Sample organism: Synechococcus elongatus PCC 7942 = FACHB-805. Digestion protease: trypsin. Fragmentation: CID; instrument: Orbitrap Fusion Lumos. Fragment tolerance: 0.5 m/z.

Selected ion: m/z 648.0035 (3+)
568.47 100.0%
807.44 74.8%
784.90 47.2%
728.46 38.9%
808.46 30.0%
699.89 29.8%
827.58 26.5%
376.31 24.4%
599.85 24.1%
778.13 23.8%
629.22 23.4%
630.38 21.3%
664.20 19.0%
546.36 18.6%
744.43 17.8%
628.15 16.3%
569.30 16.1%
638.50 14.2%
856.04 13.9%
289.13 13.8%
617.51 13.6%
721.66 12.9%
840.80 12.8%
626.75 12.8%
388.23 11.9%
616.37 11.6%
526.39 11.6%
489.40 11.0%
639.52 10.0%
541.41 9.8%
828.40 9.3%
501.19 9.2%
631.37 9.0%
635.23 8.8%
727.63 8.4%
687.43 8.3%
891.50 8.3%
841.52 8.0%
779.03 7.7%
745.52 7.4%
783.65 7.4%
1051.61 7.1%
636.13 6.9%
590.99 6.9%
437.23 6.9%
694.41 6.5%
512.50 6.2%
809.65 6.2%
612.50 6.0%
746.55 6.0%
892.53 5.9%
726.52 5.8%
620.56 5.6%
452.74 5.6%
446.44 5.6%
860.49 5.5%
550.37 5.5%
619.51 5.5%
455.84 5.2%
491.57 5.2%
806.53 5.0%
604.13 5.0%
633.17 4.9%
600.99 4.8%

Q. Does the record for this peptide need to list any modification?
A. Yes, record a TMT 6/10/11-plex tag on the N-terminus and oxidation on M7.

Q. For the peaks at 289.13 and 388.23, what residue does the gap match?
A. Observed 99.10, residue mass 99.07, matched to valine (V).

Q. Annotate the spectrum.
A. y3 289.13 | y4 388.23 | y5 501.19 | y6 616.37 | y7 687.43 | y8 744.43 | y9 891.50 | y9++ 446.44 | y11++ 568.47 | y15++ 806.53 | b4 694.41 | b5 807.44 | b7 1051.61 | b8++ 599.85 | b10++ 664.20 | b11++ 721.66 | b12++ 778.13 | b13++ 827.58 | b14++ 856.04 | b8-H2O++ 590.99 | y8 isotope 745.52 | b5 isotope 808.46 | y9 isotope 892.53

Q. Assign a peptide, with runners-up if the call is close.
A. (tmt)-TTFDLPM(ox)FGADLVGGR
Reliability: 99%

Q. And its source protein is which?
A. Phycocyanobilin:ferredoxin oxidoreductase (pcyA, Q8KPS9), residues 93 to 108 (other genes whose proteins hold it: 1).

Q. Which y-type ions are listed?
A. y3, y4, y5, y6, y7, y8, y9, y11 and y15.

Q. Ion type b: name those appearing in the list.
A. b4, b5, b7, b8, b10, b11, b12, b13 and b14.